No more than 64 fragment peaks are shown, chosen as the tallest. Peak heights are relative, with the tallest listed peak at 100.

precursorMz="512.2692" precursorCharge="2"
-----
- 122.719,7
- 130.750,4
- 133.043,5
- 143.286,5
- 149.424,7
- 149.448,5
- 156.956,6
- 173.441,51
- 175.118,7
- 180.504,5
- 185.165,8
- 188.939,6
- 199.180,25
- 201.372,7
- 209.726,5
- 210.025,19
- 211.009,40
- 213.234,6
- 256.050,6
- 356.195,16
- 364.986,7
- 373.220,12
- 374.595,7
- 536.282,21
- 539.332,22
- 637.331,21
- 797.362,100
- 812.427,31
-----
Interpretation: LIC(+57.02)TYPTR (99%)
Formula: C45H74N12O13S
Calculated mass: 1022.5219 Da
Bond coverage: 5 of 7
Precursor neutral mass: 1022.524 Da
Order taken from the database: P6-T7
Labelled peaks:
- 133.04: imm(C(cam))
- 175.12: y1
- 199.18: a2
- 356.20: y3-NH3
- 373.22: y3
- 536.28: y4
- 637.33: y5
- 797.36: y6

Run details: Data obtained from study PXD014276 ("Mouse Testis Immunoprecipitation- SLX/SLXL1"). Sampled organism(s): Mus musculus. Proteins were cut into peptides with trypsin. These are HCD spectra.